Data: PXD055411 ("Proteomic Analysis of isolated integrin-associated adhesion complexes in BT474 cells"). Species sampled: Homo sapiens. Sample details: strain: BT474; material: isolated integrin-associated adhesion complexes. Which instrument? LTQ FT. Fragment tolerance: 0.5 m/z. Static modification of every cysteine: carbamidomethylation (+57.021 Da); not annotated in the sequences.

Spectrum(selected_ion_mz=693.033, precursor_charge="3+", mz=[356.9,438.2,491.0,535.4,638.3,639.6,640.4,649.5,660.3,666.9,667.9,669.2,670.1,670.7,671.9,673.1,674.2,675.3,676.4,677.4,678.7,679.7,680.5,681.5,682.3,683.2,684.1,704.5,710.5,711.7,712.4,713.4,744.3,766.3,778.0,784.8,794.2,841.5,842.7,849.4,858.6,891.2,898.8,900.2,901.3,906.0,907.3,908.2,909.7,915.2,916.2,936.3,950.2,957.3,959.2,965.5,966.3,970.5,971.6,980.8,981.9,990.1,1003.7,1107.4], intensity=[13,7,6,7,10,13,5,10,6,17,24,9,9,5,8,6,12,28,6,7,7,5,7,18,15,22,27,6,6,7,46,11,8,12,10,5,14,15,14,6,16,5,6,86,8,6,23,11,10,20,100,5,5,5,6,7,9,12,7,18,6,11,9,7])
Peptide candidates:
1. VFDEFK(ox)P(ox)LVEEPQNLIK [firm, 99%]
Modified residues: oxidation on K6 and oxidation on P7 | Monoisotopic mass: 2076.0779 Da | From protein: Albumin (ALB, P02768) | Location: 397-413 | Protein's organism: Homo sapiens | Stretches of unproven order: V1-F2, K6-L8, P12-L15
Fragment ions:
356.9 → y6²⁺
491.0 → b4
535.4 → y9²⁺
638.3 → b5
683.2 → b11²⁺
712.4 → y6
713.4 → y6 isotope
794.2 → y13²⁺
841.5 → y7
858.6 → y14²⁺
900.2 → b15-H2O²⁺
909.7 → b15²⁺
916.2 → y15²⁺
966.3 → b16²⁺
970.5 → y8
971.6 → y8 isotope
1107.4 → b9